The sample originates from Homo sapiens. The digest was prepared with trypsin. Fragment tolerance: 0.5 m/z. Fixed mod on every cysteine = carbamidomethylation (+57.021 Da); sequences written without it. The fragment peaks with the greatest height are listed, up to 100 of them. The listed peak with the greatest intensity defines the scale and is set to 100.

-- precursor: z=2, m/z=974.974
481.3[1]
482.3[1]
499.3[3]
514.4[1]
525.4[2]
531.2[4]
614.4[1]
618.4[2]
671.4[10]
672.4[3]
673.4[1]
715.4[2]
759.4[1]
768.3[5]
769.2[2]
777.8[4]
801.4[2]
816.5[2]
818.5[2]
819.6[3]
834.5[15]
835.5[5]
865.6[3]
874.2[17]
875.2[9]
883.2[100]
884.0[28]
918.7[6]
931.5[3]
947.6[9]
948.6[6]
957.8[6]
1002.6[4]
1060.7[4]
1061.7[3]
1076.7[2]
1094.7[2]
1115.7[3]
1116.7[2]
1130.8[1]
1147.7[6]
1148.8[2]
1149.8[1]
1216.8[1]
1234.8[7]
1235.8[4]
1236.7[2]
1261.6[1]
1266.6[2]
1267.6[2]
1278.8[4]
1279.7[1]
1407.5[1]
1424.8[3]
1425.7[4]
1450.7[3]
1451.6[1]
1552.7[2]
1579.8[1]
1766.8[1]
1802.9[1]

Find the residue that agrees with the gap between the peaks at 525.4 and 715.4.
The two peaks differ by 190.0; this matches tryptophan (W) with oxidation to kynurenine, residue mass 190.1.

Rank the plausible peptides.
IAPDQW[+3.9949]SSLLYGDQSHK 90%

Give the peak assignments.
499.3 = y4 | 525.4 = b5 | 614.4 = y5 | 671.4 = y6 | 672.4 = y6 isotope | 715.4 = b6 | 816.5 = y7-H2O | 834.5 = y7 | 835.5 = y7 isotope | 874.2 = y15-H2O²⁺ | 883.2 = y15²⁺ | 918.7 = y16²⁺ | 947.6 = y8 | 948.6 = y8 isotope | 1002.6 = b9 | 1060.7 = y9 | 1061.7 = y9 isotope | 1115.7 = b10 | 1147.7 = y10 | 1148.8 = y10 isotope | 1234.8 = y11 | 1235.8 = y11 isotope | 1278.8 = b11 | 1279.7 = b11 isotope | 1424.8 = y12 | 1450.7 = b13 | 1451.6 = b13 isotope | 1552.7 = y13 | 1802.9 = b16

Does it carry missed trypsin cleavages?
Missed cleavages: none.

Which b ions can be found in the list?
b5, b6, b9, b10, b11, b13 and b16.

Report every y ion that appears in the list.
y4, y5, y6, y7, y8, y9, y10, y11, y12, y13, y15 and y16.

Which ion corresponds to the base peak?
m/z 883.2, ion y15²⁺, the last 15 residues (PDQWSSLLYGDQSHK), charge 2+.